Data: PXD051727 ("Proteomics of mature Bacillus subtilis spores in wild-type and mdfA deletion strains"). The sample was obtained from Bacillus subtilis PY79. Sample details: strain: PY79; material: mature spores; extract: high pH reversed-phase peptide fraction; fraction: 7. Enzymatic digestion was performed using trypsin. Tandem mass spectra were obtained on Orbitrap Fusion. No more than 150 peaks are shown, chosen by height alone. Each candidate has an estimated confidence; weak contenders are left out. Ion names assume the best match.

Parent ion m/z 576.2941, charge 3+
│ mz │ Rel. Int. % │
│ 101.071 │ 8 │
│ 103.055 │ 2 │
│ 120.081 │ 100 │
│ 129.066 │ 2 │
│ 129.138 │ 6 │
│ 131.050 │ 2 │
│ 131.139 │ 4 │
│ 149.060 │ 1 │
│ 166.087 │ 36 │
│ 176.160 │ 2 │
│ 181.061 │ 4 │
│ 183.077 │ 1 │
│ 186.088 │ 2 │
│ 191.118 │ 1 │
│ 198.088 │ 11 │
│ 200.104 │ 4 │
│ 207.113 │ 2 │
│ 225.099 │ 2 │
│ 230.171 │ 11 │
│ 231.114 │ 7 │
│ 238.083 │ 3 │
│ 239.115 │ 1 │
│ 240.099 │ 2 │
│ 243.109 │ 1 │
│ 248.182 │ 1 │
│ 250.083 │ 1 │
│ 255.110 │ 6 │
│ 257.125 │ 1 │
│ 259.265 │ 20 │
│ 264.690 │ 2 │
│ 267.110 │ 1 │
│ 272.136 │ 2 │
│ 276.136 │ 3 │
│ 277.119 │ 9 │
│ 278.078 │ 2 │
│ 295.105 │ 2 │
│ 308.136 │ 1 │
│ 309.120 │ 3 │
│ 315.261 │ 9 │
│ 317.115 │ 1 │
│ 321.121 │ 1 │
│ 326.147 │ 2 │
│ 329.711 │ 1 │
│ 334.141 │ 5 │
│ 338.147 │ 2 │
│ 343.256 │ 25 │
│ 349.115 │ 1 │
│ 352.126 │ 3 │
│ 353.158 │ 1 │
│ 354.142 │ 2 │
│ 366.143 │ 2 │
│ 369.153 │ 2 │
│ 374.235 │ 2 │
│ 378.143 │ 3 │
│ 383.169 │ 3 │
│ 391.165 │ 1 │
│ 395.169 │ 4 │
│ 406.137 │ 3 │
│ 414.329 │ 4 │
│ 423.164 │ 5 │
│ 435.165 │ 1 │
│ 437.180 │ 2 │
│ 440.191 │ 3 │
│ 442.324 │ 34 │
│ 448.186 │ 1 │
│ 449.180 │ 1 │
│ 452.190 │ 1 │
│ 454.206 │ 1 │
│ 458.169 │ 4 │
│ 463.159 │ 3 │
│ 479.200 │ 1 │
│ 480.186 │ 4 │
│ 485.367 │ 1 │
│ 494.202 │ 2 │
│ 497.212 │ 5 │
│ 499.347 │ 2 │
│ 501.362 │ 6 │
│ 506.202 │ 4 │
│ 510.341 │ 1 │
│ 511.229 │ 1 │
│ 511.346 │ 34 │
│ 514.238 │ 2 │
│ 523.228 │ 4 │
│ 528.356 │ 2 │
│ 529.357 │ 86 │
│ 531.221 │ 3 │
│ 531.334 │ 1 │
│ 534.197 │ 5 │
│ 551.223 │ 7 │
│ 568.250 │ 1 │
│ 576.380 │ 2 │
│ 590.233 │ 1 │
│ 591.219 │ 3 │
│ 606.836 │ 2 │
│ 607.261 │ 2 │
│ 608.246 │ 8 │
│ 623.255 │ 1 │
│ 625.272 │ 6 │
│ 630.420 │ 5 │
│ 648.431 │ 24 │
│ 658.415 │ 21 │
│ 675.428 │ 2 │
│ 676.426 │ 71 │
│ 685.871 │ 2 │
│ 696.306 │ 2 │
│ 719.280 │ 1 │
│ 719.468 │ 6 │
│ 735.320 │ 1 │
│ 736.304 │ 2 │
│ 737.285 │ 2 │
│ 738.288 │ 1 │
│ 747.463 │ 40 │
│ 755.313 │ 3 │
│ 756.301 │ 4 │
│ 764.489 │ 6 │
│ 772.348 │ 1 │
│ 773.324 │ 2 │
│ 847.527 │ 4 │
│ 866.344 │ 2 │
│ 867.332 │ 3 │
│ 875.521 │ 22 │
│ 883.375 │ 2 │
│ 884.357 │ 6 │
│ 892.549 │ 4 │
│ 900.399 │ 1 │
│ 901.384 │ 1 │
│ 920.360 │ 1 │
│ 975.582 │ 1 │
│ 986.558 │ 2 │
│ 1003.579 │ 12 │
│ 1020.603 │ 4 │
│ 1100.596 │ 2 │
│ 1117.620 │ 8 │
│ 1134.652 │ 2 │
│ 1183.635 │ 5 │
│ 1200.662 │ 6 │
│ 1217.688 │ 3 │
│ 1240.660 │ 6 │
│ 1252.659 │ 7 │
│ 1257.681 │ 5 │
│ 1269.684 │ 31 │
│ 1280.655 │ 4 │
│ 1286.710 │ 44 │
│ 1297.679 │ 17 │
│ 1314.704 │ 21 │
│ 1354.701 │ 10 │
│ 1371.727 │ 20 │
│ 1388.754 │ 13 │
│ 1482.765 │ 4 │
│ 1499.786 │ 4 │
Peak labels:
166.087	y1
343.256	b1
442.324	b2
529.357	b3
676.426	b4
747.463	b5
875.521	b6
1003.579	b7
276.136	y2-H2O
277.119	y2-NH3
334.141	y3-NH3
391.165	y4-NH3
448.186	y5-NH3
511.346	b3-H2O
658.415	b4-H2O
986.558	b7-NH3
315.261	a1
414.329	a2
501.362	a3
648.431	a4
719.468	a5
847.527	a6
975.582	a7
186.088	int. GQ
200.104	int. AQ
243.109	int. GGQ
257.125	int. QQ
101.071	immonium Q
120.081	immonium F
230.171	whole tag
129.138	tag reporter
131.139	tag reporter
Proposed sequence: [+229.1629]-LVSFAQQQMGGGQF [90%]
Elemental formula: C74[13C]4H120N19[15N]O22S
Calculated monoisotopic mass: 1725.8711 Da
Matched intensity: 55%
Bond coverage: 8 of 13
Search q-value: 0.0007
Species: Bacillus subtilis
Order taken from the database: Q8-Q13